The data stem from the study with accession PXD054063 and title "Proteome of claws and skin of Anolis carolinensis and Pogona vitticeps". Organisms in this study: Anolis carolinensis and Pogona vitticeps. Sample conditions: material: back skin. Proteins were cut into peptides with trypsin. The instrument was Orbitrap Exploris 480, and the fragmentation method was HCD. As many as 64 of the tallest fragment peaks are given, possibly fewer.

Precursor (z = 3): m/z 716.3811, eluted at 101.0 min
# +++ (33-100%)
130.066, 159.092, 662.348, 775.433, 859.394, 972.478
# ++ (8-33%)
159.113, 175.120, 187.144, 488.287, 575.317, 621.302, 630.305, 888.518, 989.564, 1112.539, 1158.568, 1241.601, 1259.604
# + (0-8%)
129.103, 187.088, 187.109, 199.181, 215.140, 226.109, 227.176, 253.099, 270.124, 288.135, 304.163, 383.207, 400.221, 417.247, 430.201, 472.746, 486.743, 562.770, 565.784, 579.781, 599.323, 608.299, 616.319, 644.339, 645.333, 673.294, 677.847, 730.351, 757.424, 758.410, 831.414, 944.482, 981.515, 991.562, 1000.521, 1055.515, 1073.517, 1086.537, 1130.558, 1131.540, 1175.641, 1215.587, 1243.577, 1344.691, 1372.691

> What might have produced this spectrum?
- SVNSRADEIWTLLSSALER: 0.99

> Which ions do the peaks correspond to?
159.09 → immonium W
159.11 → a_2
175.12 → y_1
187.11 → b_2
187.14 → int(TL-CO)
199.18 → int(LL-CO)
215.14 → int(TL)
227.18 → int(LL)
270.12 → int(WT-H2O)
288.14 → int(WT)
304.16 → y_2
400.22 → y_3-NH3
417.25 → y_3
430.20 → b_8^2+
486.74 → b_9^2+
488.29 → y_4
575.32 → y_5
579.78 → b_10^2+
621.30 → b_11-H2O^2+
630.31 → b_11^2+
644.34 → y_6-H2O
662.35 → y_6
677.85 → b_12-H2O^2+
730.35 → b_7
757.42 → y_7-H2O
758.41 → y_7-NH3
775.43 → y_7
859.39 → b_8
888.52 → y_8
944.48 → a_9
972.48 → b_9
989.56 → y_9
1130.56 → a_10
1158.57 → b_10
1175.64 → y_10
1241.60 → b_11-H2O
1259.60 → b_11
1344.69 → a_12
1372.69 → b_12

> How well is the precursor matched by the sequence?
Taking 716.3746 as the calculated m/z, the error equals +9.1 ppm.

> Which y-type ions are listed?
y1, y2, y3, y4, y5, y6, y7, y8, y9 and y10.

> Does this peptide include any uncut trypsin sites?
The chain stayed uncut after R5, which makes 1.